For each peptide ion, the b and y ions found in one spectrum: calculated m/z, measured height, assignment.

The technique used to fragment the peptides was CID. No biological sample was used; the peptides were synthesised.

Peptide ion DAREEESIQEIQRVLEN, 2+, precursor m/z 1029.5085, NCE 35
343.172=1 b3
375.187=1 y3
472.215=1 b4
474.256=1 y4
601.258=4 b5
621.346=1 y10 2+
630.357=1 y5
714.834=1 b12 2+
729.383=2 y12 2+
730.300=11 b6
758.416=1 y6
792.884=5 b13 2+
793.905=1 y13 2+
817.332=2 b7
842.418=4 b14 2+
858.426=1 y14 2+
871.500=4 y7
898.961=5 b15 2+
930.416=2 b8
936.477=3 y15 2+
963.482=100 b16 2+
971.995=79 y16 2+
1000.542=2 y8
1058.475=2 b9
1128.601=1 y9
1187.517=7 b10
1241.685=1 y10
1300.602=3 b11
1328.717=8 y11
1428.660=3 b12
1457.759=2 y12
1584.761=1 b13
1586.802=1 y13
1683.830=1 b14
1715.845=1 y14
1796.914=1 b15

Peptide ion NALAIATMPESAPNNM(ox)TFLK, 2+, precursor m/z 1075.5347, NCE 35
370.208=1 b4
407.265=4 y3
483.293=4 b5
508.313=1 y4
554.330=2 b6
569.782=3 y10 2+
634.303=3 y11 2+
655.348=9 y5
655.377=9 b7
682.829=2 y12 2+
748.350=3 y13 2+
769.391=10 y6
786.418=12 b8
798.873=5 y14 2+
834.392=2 y15 2+
883.434=4 y7
883.471=4 b9
890.934=7 y16 2+
926.453=5 y17 2+
980.487=33 y8
1012.513=10 b10
1018.513=4 y19 2+
1051.524=18 y9
1099.545=5 b11
1138.556=4 y10
1170.582=8 b12
1267.599=3 y11
1267.635=3 b13
1364.651=100 y12
1381.678=2 b14
1495.692=17 y13
1495.721=17 b15
1596.740=10 y14
1642.756=2 b16
1667.777=10 y15
1743.804=4 b17
1780.861=4 y16
1851.898=1 y17

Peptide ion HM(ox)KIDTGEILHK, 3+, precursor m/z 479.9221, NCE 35
143.054=1 b2 2+
147.113=7 y1
199.132=4 y3 2+
207.102=3 b3 2+
255.674=3 y4 2+
263.644=2 b4 2+
284.172=8 y2
285.102=9 b2
320.195=1 y5 2+
321.157=35 b5 2+
348.706=5 y6 2+
371.681=8 b6 2+
397.256=12 y3
399.229=38 y7 2+
400.192=12 b7 2+
413.197=6 b3
456.743=17 y8 2+
464.713=43 b8 2+
510.340=17 y4
513.285=4 y9 2+
521.255=21 b9 2+
526.281=3 b4
577.332=22 y10 2+
577.797=22 b10 2+
639.382=9 y5
641.308=32 b5
646.327=100 b11 2+
696.404=15 y6
742.355=2 b6
797.452=16 y7
799.377=3 b7
912.479=4 y8
928.419=2 b8
1025.563=3 y9
1041.503=1 b9
1153.658=1 y10
1154.587=5 b10

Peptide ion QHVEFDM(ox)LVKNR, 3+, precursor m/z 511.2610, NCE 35
175.119=1 y1
183.100=1 b3 2+
209.132=1 y3 2+
247.622=1 b4 2+
258.666=2 y4 2+
266.125=2 b2
289.162=3 y2
315.208=2 y5 2+
321.156=1 b5 2+
365.193=1 b3
388.726=41 y6 2+
417.257=9 y3
446.239=12 y7 2+
452.187=1 b7 2+
494.236=3 b4
508.729=1 b8 2+
516.325=6 y4
519.774=28 y8 2+
558.263=1 b9 2+
584.295=39 y9 2+
622.311=1 b10 2+
629.409=3 y5
633.829=100 y10 2+
641.304=1 b5
679.332=2 b11 2+
702.359=1 y11 2+
756.331=1 b6
776.445=1 y6
891.472=1 y7
903.367=1 b7
1016.451=1 b8
1038.540=1 y8
1115.519=1 b9
1167.583=1 y9

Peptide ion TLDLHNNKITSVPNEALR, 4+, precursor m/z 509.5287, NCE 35
175.119=1 y1
180.124=1 y3 2+
215.139=3 b2
244.645=1 y4 2+
288.203=6 y2
301.666=1 y5 2+
330.166=1 b3
347.680=1 b6 2+
350.193=91 y6 2+
350.529=91 b9 3+
359.240=12 y3
384.212=1 b10 3+
399.727=2 y7 2+
413.223=1 b11 3+
443.243=2 y8 2+
443.250=2 b4
446.245=11 b12 3+
468.749=1 b8 2+
485.935=2 y13 3+
488.283=9 y4
493.767=2 y9 2+
516.611=1 b14 3+
525.291=1 b9 2+
531.622=2 y14 3+
550.309=2 y10 2+
559.625=7 b15 3+
569.316=4 y15 3+
575.814=3 b10 2+
580.309=3 b5
583.304=6 b16 3+
602.326=12 y5
607.659=5 y16 3+
614.356=1 y11 2+
619.330=5 b11 2+
620.999=1 b17 3+
645.353=1 y17 3+
668.865=100 b12 2+
671.378=2 y12 2+
694.352=1 b6
699.378=8 y6
717.391=1 b13 2+
728.399=1 y13 2+
774.412=4 b14 2+
808.395=1 b7
838.934=2 b15 2+
853.471=1 y15 2+
885.479=1 y8
910.984=1 y16 2+
967.526=1 y17 2+
1049.574=1 b9

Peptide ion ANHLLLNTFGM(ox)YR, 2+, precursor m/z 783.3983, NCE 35
323.146=24 b3
331.703=3 b6 2+
338.182=11 y2
436.230=32 b4
439.248=5 b8 2+
452.703=4 y7 2+
485.218=12 y3
509.245=4 y8 2+
541.293=9 b10 2+
542.239=40 y4
549.314=46 b5
622.329=2 y10 2+
662.398=65 b6
689.308=34 y5
690.858=90 y11 2+
696.342=9 b12 2+
747.880=26 y12 2+
776.441=25 b7
790.355=23 y6
877.489=18 b8
904.398=100 y7
1017.482=88 y8
1024.557=23 b9
1081.579=18 b10
1130.566=96 y9
1228.614=10 b11
1243.650=29 y10
1391.678=18 b12

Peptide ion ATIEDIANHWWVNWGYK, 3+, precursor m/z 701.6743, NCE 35
277.142=1 y4 2+
286.176=1 b3
310.176=1 y2
334.164=1 y5 2+
367.198=2 y3
383.698=1 y6 2+
415.219=3 b4
476.737=1 y7 2+
483.238=1 b9 2+
530.246=2 b5
553.277=4 y4
569.777=3 y8 2+
576.278=3 b10 2+
638.307=10 y9 2+
643.330=4 b6
667.320=9 y5
669.317=10 b11 2+
695.328=2 y10 2+
714.367=1 b7
718.852=2 b12 2+
730.847=23 y11 2+
766.388=15 y6
775.873=1 b13 2+
787.389=14 y12 2+
828.410=1 b8
844.902=50 y13 2+
868.913=2 b14 2+
897.423=1 b15 2+
909.423=83 y14 2+
952.468=8 y7
965.965=100 y15 2+
978.955=2 b16 2+
1016.489=3 y16 2+
1138.547=2 y8
1151.548=3 b10
1337.627=1 b11
1389.649=1 y10